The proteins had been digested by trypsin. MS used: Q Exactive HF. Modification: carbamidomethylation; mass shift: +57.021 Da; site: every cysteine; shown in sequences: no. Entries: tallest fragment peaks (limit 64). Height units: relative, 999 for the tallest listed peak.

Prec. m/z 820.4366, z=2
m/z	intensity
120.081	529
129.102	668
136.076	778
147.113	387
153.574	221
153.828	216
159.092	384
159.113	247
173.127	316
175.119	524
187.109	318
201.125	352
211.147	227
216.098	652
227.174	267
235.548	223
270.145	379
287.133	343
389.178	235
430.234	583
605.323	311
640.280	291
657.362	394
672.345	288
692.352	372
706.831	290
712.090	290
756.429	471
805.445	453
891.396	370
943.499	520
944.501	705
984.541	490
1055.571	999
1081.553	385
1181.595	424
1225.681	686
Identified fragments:
m/z 147.113: y1 +K
m/z 430.234: y4 +GPE
m/z 657.362: y7 +GGL
m/z 756.429: y8 +V
m/z 984.541: y10 +EV
m/z 1055.571: y11 +A
m/z 1225.681: y13 +GL
m/z 216.098: b3 +SGA
m/z 287.133: b4 +A
m/z 129.102: y1-18
What it could be:
* SGAAQGLAEVVGGLGPEK (very high)
Calculated mass: 1638.8577 Da; Precursor mass error: +0.6 ppm; Share of listed intensity explained: 36%; Bond coverage: 9 of 17; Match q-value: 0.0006; Residues whose order the peaks leave open: S1-A3, G6-L7, E9-V10, G12-L14, G15-E17